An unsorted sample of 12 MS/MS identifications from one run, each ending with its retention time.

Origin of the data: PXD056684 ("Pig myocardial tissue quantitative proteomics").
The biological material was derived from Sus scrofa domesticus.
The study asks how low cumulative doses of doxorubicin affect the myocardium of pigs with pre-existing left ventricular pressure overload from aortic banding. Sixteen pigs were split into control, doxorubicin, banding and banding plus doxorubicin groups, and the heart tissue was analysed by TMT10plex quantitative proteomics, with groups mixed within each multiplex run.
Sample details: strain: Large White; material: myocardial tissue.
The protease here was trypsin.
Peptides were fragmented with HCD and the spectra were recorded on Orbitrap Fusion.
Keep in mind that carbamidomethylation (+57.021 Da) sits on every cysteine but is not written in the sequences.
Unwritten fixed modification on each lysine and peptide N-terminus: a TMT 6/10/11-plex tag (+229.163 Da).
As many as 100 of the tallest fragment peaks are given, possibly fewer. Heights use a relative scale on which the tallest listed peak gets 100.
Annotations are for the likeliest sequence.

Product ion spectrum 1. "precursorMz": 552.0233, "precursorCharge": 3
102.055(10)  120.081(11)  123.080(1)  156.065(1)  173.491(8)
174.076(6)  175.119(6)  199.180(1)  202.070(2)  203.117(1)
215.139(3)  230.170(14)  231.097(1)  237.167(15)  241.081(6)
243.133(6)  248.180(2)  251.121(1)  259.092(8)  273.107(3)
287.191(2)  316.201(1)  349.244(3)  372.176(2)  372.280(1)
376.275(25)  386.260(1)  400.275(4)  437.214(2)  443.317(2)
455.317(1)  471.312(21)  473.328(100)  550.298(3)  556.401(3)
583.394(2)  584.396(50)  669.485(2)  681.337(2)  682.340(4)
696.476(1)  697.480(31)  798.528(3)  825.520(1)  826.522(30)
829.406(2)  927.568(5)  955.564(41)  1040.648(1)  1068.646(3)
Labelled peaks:
376.275,y1
473.328,y2
237.167,y2(2+)
287.191,b1
400.275,b2
471.312,b3
584.396,b4
697.480,b5
826.522,b6
955.564,b7
1068.646,b8
455.317,y2-H2O
372.280,a2
443.317,a3
556.401,a4
669.485,a5
798.528,a6
927.568,a7
1040.648,a8
215.139,int LE-CO
231.097,int EE-CO
241.081,int EE-H2O
243.133,int LE
259.092,int EE
372.176,int LEE
102.055,Imm-E
230.170,tag ion
Best match: GLALLEELLPK
Probability: 99%
tR = 281.3 min

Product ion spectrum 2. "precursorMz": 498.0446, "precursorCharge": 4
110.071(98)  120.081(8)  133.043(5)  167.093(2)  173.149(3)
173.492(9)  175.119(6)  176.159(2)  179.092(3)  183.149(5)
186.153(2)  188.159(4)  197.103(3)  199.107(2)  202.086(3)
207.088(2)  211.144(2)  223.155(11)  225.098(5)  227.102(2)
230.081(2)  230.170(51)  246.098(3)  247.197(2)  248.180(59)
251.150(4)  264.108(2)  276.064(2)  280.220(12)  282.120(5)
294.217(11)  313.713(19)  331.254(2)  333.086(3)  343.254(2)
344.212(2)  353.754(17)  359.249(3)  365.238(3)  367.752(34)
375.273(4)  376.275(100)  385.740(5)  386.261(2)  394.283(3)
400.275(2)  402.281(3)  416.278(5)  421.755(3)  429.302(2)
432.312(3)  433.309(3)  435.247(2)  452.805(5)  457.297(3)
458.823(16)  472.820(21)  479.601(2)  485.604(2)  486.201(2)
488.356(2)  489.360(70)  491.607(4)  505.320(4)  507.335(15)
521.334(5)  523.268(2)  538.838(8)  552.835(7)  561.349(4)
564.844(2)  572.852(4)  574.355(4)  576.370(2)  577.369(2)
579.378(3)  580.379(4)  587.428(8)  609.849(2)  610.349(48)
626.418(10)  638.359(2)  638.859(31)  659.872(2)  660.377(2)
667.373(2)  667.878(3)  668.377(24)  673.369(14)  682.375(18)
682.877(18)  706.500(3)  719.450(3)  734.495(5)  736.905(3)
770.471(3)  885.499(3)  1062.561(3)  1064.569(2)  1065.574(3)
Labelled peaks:
376.275,y1
489.360,y2
626.418,y3
313.713,y3(2+)
770.471,y5
385.740,y5(2+)
885.499,y6
523.268,y7(2+)
587.428,b1
294.217,b1(2+)
734.495,b2
367.752,b2(2+)
416.278,b3(2+)
472.820,b4(2+)
552.835,b5(2+)
610.349,b6(2+)
638.859,b7(2+)
682.375,b8(2+)
359.249,y1-NH3
673.369,b8-H2O(2+)
706.500,a2
183.149,int PL-CO
197.103,int SH-CO
207.088,int SH-H2O
211.144,int PL
223.155,int HI-CO
225.098,int SH
251.150,int HI
264.108,int GSH-H2O
276.064,int CD
282.120,int GSH
333.086,int CDG
486.201,int PLCD
110.071,Imm-H
120.081,Imm-F
133.043,Imm-C(cam)
230.170,tag ion
682.877,b8(2+) M+1
Best match: KFPLCDGSHIK
Probability: 99%
tR = 63.8 min

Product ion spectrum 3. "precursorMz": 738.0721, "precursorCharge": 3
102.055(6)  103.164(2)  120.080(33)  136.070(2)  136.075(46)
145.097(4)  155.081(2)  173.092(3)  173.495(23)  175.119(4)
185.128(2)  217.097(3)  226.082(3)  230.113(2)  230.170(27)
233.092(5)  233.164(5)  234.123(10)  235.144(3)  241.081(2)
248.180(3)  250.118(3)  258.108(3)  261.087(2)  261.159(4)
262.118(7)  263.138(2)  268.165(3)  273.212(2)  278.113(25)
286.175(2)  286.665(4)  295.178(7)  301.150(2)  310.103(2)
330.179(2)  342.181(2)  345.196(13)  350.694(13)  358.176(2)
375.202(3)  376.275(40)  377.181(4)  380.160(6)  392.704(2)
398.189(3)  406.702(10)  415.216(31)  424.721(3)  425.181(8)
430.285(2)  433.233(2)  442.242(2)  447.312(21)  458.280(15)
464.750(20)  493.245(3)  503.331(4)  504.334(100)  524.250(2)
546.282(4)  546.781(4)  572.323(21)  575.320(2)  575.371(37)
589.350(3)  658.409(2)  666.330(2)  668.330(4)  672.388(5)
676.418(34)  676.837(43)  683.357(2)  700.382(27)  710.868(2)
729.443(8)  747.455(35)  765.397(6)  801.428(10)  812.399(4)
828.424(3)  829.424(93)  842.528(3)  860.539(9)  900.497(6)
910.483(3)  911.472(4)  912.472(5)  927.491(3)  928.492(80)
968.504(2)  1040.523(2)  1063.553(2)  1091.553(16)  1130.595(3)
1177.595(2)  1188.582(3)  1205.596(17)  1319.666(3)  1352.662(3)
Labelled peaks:
376.275,y1
447.312,y2
504.334,y3
575.371,y4
676.418,y5
747.455,y6
860.539,y7
345.196,b1
458.280,b2
572.323,b3
700.382,b4
829.424,b5
928.492,b6
1091.553,b7
1205.596,b8
1352.662,b9
658.409,y5-H2O
729.443,y6-H2O
842.528,y7-H2O
683.357,b4-NH3
812.399,b5-NH3
910.483,b6-H2O
911.472,b6-NH3
430.285,a2
672.388,a4
801.428,a5
900.497,a6
1063.553,a7
1177.595,a8
145.097,int AT-CO
155.081,int AT-H2O
173.092,int AT
185.128,int LA
230.113,int TAG
233.164,int FL-CO
234.123,int NF-CO
235.144,int VY-CO
250.118,int YN-CO
258.108,int QE
261.159,int FL
262.118,int NF
263.138,int VY
268.165,int LAT-H2O
278.113,int YN
286.175,int LAT
301.150,int ATAG
375.202,int NFL
377.181,int VYN
425.181,int YNF
524.250,int VYNF
102.055,Imm-E
120.080,Imm-F
136.075,Imm-Y
230.170,tag ion
Best match: DINQEVYNFLATAGAK
Probability: 99%
tR = 243.0 min

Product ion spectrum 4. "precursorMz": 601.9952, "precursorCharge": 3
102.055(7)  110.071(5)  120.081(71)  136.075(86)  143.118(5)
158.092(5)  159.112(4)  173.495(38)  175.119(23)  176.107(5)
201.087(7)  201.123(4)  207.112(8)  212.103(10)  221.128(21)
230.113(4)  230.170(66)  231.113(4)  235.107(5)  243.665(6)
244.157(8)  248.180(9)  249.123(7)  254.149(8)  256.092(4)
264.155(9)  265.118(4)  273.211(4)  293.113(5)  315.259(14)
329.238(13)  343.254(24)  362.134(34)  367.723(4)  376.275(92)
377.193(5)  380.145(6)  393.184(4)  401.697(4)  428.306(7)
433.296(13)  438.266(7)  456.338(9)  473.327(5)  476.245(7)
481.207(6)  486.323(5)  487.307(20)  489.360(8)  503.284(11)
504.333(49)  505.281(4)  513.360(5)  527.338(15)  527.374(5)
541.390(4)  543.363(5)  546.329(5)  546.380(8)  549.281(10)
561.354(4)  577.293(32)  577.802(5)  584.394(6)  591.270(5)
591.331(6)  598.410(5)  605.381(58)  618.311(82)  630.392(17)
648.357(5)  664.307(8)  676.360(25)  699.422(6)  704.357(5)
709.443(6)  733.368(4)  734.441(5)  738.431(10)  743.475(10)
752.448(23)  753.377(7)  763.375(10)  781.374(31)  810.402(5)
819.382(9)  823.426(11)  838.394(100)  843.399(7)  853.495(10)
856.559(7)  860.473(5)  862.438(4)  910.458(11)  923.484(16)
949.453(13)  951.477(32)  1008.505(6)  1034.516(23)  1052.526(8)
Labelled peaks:
376.275,y1
504.333,y2
605.381,y3
752.448,y4
853.495,y5
343.254,b1
503.284,b2
618.311,b3
781.374,b4
838.394,b5
951.477,b6
1052.526,b7
486.323,y2-H2O
487.307,y2-NH3
244.157,y2-NH3(2+)
734.441,y4-H2O
367.723,y4-H2O(2+)
1034.516,b7-H2O
315.259,a1
753.377,a4
810.402,a5
923.484,a6
212.103,int TQ-H2O
221.128,int TF-CO
230.113,int TQ
231.113,int TF-H2O
249.123,int TF
120.081,Imm-F
136.075,Imm-Y
230.170,tag ion
Best match: ICDYGLTFTQK
Probability: 99%
tR = 143.0 min

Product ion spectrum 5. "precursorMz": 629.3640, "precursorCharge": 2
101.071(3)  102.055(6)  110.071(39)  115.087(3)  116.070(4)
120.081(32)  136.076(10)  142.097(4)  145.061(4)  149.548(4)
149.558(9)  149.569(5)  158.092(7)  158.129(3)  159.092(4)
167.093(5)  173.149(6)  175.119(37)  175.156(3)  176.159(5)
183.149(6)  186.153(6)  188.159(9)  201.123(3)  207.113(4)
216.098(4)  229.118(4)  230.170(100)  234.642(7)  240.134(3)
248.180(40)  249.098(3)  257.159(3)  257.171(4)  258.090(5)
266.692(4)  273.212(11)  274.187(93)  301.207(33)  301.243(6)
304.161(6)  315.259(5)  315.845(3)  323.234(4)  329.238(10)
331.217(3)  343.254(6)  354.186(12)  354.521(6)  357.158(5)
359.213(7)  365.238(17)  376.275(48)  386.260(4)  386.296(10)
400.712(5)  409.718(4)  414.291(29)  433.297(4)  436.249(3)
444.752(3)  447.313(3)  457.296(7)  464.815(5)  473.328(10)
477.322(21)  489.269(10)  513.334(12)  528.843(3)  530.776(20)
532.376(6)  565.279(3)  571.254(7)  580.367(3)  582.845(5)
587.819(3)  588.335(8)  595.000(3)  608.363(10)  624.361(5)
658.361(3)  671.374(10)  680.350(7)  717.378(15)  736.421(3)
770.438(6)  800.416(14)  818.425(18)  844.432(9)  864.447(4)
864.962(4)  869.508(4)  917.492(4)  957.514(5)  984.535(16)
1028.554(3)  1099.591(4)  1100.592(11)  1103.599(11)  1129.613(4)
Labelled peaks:
175.119,y1
274.187,y2
844.432,y7
957.514,y8
301.207,b1
414.291,b2
671.374,b4
770.438,b5
869.508,b6
984.535,b7
158.092,y1-NH3
257.159,y2-NH3
273.212,a1
386.296,a2
357.158,int PCV
571.254,int PCVVD
230.170,tag ion
Best match: ALPCVVDVR
Probability: 99%
tR = 93.7 min

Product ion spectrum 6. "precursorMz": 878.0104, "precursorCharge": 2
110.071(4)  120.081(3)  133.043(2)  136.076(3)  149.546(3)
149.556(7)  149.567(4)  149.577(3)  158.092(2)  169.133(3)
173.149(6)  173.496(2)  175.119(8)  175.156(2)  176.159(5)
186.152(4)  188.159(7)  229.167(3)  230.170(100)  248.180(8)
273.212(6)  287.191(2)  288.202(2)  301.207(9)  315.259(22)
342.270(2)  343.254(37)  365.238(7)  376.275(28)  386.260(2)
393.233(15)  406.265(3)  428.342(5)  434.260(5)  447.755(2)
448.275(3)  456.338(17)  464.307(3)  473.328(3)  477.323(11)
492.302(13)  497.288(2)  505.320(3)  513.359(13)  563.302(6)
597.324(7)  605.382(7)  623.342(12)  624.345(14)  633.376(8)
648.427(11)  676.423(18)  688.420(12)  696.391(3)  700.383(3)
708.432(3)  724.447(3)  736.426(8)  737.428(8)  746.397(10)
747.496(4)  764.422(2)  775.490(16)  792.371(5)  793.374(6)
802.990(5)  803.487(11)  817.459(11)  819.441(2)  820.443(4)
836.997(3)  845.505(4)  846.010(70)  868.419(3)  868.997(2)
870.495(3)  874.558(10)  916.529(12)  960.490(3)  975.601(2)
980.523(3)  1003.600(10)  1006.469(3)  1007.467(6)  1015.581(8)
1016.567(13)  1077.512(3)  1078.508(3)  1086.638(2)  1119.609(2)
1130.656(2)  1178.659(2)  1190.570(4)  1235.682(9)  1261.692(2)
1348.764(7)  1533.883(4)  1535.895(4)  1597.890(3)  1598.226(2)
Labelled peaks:
376.275,y1
477.323,y2
605.382,y3
980.523,y6
343.254,b1
456.338,b2
513.359,b3
676.423,b4
775.490,b5
874.558,b6
1003.600,b7
688.420,y4-CH4SO
817.459,y5-CH4SO
916.529,y6-CH4SO
1178.659,y8-CH4SO
1235.682,y9-CH4SO
1348.764,y10-CH4SO
1086.638,b8-CH4SO
315.259,a1
428.342,a2
648.427,a4
747.496,a5
975.601,a7
846.010,prec-CH4SO(2+)
868.997,prec-H2O(2+)
136.076,Imm-Y
230.170,tag ion
Best match: IIGYVVEM[+15.9949]QTK
Probability: 99%
tR = 133.8 min

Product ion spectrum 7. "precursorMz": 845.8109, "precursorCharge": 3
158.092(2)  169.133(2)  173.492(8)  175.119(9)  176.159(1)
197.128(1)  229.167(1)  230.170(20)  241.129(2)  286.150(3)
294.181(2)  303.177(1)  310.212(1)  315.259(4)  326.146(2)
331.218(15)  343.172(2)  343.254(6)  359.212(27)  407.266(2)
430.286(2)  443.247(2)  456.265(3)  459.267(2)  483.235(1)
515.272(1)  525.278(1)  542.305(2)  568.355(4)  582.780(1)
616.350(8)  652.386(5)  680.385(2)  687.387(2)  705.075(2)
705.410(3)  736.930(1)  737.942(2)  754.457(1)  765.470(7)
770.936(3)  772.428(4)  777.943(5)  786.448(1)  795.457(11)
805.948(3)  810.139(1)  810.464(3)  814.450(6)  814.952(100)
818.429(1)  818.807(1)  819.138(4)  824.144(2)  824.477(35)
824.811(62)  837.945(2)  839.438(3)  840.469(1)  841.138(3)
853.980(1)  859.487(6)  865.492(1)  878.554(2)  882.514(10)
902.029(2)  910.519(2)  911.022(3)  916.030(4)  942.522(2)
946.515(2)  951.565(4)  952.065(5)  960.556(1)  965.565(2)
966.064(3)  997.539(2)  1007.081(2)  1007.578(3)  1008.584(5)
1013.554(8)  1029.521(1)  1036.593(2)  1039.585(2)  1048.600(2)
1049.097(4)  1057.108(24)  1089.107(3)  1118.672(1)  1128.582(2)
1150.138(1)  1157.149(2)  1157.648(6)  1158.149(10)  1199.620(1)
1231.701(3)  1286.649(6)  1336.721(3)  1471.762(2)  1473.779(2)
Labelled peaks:
175.119,y1
303.177,y2
459.267,y4
946.515,y8
942.522,y16(2+)
1089.107,y19(2+)
359.212,b1
456.265,b2
652.386,b4
765.470,b5
878.554,b6
568.355,b8(2+)
737.942,b11(2+)
795.457,b12(2+)
859.487,b13(2+)
916.030,b14(2+)
965.565,b15(2+)
158.092,y1-NH3
286.150,y2-NH3
343.172,y3-NH3
542.305,y5-CH4SO
754.457,y7-CH4SO
882.514,y8-CH4SO
997.539,y9-CH4SO
1286.649,y11-NH3
1336.721,y12-CH4SO
910.519,y16-CH4SO(2+)
1057.108,y19-CH4SO(2+)
1118.672,b8-NH3
786.448,b12-H2O(2+)
331.218,a1
824.477,prec-CH4SO(3+)
294.181,int PPV
310.212,int PVL
407.266,int PPVL
230.170,tag ion
824.811,prec-CH4SO(3+) M+1
911.022,y16-CH4SO(2+) M+1
966.064,b15(2+) M+1
Best match: EPPVLITRPLEDQLVM[+15.9949]VGQR
Probability: 99%
tR = 163.1 min

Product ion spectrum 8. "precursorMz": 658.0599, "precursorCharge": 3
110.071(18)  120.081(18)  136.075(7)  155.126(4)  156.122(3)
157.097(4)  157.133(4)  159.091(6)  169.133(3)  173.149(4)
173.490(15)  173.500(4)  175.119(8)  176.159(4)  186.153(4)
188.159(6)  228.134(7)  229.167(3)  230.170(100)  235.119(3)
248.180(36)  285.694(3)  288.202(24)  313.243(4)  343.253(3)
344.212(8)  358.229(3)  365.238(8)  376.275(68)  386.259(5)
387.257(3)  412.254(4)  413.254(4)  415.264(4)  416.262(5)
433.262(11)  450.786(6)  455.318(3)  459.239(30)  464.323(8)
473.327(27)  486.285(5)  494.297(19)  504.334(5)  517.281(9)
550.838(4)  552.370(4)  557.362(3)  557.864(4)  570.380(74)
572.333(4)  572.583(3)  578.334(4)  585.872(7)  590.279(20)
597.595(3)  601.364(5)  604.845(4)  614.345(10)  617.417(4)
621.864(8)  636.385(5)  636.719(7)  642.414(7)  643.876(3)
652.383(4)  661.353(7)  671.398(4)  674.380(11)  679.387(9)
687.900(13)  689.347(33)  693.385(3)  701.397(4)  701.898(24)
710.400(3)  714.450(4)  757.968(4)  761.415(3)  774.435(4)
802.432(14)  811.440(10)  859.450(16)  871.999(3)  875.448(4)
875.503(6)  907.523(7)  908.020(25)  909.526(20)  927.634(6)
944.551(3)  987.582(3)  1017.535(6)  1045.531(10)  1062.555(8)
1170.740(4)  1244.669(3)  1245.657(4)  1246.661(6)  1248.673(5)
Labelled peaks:
376.275,y1
473.327,y2
570.380,y3
285.694,y3(2+)
927.634,y4
464.323,y4(2+)
557.362,y5(2+)
1170.740,y6
585.872,y6(2+)
642.414,y7(2+)
344.212,b1
459.239,b2
590.279,b3
689.347,b4
802.432,b5
859.450,b6
1045.531,b7
701.898,b8(2+)
455.318,y2-H2O
552.370,y3-H2O
693.385,b8-NH3(2+)
661.353,a4
774.435,a5
1017.535,a7
652.383,prec-NH3(3+)
601.364,int GWK
714.450,int IGWK
159.091,Imm-W
230.170,tag ion
557.864,y5(2+) M+1
Best match: NDMVIGWKPPK
Probability: 99%
tR = 110.3 min

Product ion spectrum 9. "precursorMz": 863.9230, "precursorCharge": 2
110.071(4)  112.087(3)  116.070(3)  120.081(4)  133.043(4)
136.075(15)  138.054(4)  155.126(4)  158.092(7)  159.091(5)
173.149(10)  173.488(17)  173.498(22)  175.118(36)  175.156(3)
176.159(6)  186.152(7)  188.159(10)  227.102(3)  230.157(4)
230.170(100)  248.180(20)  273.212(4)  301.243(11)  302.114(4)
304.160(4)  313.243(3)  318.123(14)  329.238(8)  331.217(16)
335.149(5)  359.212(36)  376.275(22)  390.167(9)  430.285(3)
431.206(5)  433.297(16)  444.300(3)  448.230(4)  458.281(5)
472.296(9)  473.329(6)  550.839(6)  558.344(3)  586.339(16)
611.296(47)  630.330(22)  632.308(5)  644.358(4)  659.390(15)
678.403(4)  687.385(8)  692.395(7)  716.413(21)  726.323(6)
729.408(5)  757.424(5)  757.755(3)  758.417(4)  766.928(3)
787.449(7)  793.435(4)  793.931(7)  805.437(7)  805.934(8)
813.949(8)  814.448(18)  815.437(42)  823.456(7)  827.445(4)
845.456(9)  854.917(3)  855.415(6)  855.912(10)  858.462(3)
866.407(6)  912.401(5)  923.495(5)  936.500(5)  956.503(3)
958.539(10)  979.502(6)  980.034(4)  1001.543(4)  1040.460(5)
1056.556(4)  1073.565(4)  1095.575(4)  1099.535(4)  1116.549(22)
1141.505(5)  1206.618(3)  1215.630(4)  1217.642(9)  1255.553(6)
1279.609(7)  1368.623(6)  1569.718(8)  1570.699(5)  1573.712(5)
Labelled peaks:
175.118,y1
335.149,y2
448.230,y3
611.296,y4
726.323,y5
912.401,y6
1040.460,y7
1141.505,y8
1255.553,y9
1368.623,y10
359.212,b1
472.296,b2
586.339,b3
687.385,b4
815.437,b5
1116.549,b7
1279.609,b8
158.092,y1-NH3
318.123,y2-NH3
431.206,y3-NH3
331.217,a1
444.300,a2
558.344,a3
787.449,a5
854.917,prec-H2O(2+)
855.415,prec-NH3(2+)
112.087,Imm-R-NH3
133.043,Imm-C(cam)
136.075,Imm-Y
159.091,Imm-W
230.170,tag ion
855.912,prec-NH3(2+) M+1
Best match: ELNTQWDYICR
Probability: 99%
Probable co-eluting peptide: VEGDLKGPEMDIEGPEGK (3+), giving y1 376.275, y2 433.297, b2 458.281, b4 630.330, y4 659.390, y5 716.413, y6 845.456, y7 958.539, y8 1073.565
tR = 115.3 min

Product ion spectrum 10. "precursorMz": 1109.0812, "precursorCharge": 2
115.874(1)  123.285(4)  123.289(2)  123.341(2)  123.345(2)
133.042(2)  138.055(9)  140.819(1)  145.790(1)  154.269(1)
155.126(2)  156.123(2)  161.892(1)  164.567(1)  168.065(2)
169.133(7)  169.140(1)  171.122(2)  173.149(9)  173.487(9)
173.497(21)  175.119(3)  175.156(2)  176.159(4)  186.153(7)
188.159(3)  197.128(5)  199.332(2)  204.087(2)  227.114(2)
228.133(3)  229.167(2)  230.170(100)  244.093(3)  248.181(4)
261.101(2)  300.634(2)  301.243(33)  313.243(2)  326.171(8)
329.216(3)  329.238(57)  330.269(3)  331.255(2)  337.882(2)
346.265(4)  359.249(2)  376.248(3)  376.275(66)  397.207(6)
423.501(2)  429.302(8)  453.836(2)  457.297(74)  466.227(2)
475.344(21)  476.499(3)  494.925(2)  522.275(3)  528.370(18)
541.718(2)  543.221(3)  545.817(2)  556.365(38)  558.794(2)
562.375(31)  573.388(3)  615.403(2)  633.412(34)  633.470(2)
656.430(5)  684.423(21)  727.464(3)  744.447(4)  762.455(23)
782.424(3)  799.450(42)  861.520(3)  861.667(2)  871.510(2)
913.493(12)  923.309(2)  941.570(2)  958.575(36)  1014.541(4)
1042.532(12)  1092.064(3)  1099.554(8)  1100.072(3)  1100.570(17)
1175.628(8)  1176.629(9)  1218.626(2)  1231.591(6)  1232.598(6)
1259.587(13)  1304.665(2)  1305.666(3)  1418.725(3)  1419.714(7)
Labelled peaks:
376.275,y1
475.344,y2
562.375,y3
633.412,y4
762.455,y5
861.520,y6
958.575,y7
1175.628,y9
1304.665,y10
1418.725,y11
329.238,b1
457.297,b2
556.365,b3
684.423,b4
799.450,b5
913.493,b6
1042.532,b7
1099.554,b8
1259.587,b9
359.249,y1-NH3
615.403,y4-H2O
744.447,y5-H2O
782.424,b5-NH3
301.243,a1
429.302,a2
528.370,a3
656.430,a4
1014.541,a7
1231.591,a9
1100.072,prec-H2O(2+)
1100.570,prec-NH3(2+)
169.133,int PV-CO
197.128,int PV
228.133,int QV
244.093,int QD
326.171,int PVE
397.207,int PVEA
133.042,Imm-C(cam)
230.170,tag ion
1176.629,y9 M+1
1232.598,a9 M+1
1305.666,y10 M+1
Best match: VQVQDNEGCPVEASVK
Probability: 99%
tR = 78.3 min

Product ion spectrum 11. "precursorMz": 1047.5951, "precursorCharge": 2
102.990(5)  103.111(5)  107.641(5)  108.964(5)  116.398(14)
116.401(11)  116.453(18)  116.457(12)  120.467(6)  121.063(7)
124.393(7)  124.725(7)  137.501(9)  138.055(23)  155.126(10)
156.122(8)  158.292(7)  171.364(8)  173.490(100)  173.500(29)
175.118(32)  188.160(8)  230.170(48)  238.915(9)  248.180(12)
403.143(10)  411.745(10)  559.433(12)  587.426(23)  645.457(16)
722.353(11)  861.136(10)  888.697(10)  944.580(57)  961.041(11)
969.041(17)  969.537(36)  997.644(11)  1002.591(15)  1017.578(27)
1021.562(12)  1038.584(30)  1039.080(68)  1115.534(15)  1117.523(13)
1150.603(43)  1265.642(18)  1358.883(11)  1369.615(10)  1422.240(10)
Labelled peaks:
175.118,y1
645.457,y3
1021.562,y6
1150.603,y7
1265.642,y8
587.426,b1
944.580,b4
559.433,a1
1038.584,prec-H2O(2+)
1039.080,prec-NH3(2+)
230.170,tag ion
Best match: KLEDECSELKR
Probability: 99%
tR = 39.4 min

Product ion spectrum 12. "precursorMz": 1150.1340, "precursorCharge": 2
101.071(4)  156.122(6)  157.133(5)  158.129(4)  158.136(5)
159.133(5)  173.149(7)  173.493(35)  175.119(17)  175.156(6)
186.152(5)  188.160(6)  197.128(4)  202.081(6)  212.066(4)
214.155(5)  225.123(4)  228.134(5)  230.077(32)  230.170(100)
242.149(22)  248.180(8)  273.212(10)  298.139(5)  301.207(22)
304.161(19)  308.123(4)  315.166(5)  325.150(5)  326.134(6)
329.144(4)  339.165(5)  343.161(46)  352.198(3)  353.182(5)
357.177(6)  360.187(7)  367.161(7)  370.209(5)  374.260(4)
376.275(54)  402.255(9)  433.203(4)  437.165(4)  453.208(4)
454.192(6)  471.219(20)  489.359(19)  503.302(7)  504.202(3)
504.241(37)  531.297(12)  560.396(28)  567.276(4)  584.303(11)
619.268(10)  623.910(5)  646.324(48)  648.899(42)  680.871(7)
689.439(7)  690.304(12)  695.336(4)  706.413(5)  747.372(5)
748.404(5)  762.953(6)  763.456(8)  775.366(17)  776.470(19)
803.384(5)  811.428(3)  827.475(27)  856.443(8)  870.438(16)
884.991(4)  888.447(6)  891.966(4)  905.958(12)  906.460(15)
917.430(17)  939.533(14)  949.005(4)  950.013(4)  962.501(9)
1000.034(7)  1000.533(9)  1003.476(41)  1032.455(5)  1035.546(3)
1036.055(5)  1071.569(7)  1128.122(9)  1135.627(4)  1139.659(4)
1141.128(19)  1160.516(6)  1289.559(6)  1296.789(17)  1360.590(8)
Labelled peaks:
376.275,y1
489.359,y2
560.396,y3
689.439,y4
776.470,y5
939.533,y6
1296.789,y7
648.899,y7(2+)
706.413,y8(2+)
762.953,y9(2+)
827.475,y10(2+)
884.991,y11(2+)
1000.034,y13(2+)
301.207,b1
402.255,b2
531.297,b3
646.324,b4
775.366,b5
888.447,b6
1003.476,b7
680.871,b8(2+)
870.438,b11(2+)
905.958,b12(2+)
962.501,b13(2+)
273.212,a1
374.260,a2
503.302,a3
747.372,a5
1141.128,prec-H2O(2+)
230.170,tag ion
763.456,y9(2+) M+1
906.460,b12(2+) M+1
1000.533,y13(2+) M+1
Best match: ATEDELDKYSEALK
Probability: 99%
tR = 112.4 min